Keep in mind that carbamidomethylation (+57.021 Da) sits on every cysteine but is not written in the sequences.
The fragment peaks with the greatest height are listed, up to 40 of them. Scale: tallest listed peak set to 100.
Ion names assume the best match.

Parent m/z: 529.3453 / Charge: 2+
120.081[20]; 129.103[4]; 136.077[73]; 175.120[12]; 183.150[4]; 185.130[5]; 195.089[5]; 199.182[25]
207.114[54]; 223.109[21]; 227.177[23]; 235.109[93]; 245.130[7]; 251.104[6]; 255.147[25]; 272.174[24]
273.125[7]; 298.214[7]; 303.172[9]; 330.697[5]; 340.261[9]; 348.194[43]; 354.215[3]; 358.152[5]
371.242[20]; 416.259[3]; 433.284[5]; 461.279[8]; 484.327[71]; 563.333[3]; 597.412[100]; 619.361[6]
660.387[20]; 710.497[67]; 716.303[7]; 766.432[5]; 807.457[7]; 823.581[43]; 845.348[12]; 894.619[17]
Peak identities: 136.08 = imm. Y; 175.12 = y1; 185.13 = internal-AL; 199.18 = internal-LL-CO; 207.11 = a2; 227.18 = internal-LL; 235.11 = b2; 255.15 = y2-NH3; 272.17 = y2; 298.21 = internal-ALL; 340.26 = internal-LLI; 348.19 = b3; 354.22 = y3-NH3; 371.24 = y3; 433.28 = a4; 461.28 = b4; 484.33 = y4; 597.41 = y5; 710.50 = y6; 823.58 = y7; 894.62 = y8
Peptide: YALLILVPR
Certainty: confident
Modified residues: none
Elemental formula: C52H88N12O11
Theoretical neutral mass: 1056.6696 Da
Mass error: +6.1 ppm
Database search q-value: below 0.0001
Protein match: Serpin-10 (100272175, C0J8G0)
Position in protein: 352-360
Observed mass: 1056.676 Da
Residues the ladder does not order: none

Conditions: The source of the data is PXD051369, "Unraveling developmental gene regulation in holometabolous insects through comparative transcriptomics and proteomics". This one is from Bombyx mori. Sample details: material: whole animal; time: egg, freshly laid (white); stage: egg. Proteins were subjected to digestion with trypsin. Fragmentation was carried out by HCD, with Orbitrap Exploris 480 as the instrument.